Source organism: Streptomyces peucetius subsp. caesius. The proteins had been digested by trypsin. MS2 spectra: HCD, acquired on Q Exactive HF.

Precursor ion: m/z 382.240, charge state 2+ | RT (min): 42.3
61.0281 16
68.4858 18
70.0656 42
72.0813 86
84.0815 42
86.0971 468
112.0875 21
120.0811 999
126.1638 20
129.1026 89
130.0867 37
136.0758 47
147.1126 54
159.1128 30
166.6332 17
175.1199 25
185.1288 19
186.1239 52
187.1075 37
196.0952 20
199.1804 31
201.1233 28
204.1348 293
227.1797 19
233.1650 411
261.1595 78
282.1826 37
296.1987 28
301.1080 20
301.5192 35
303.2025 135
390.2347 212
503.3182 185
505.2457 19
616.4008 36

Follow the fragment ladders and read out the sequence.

For the precursor at m/z 382.240 in charge state 2+, the neutral mass is 762.465 Da.

y fragments, read from the C-terminus, starting with one water and one proton (19.018):
y1 147.1126: +128.0948 = K
y2 204.1348: +57.0222 = G
y3 303.2025: +99.0677 = V
y4 390.2347: +87.0322 = S
y5 503.3182: +113.0835 = L/I
y6 616.4008: +113.0826 = L/I
Step from the last y ion to MH+: 147.07 = F

The peptide FLISVGK is the match, with a theoretical mass of 762.464 Da. The masses do not tell L from I, so that choice is not read from the ladders.

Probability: 99%
Ion assignments: {"147.1126": "y1", "204.1348": "y2", "303.2025": "y3", "390.2347": "y4", "503.3182": "y5", "616.4008": "y6", "261.1595": "b2", "129.1026": "y1-18", "130.0867": "y1-17", "186.1239": "y2-18", "187.1075": "y2-17", "233.1650": "a2", "201.1233": "internal-IS", "72.0813": "imm V", "84.0815": "imm K-17", "86.0971": "imm L/I", "120.0811": "imm F"}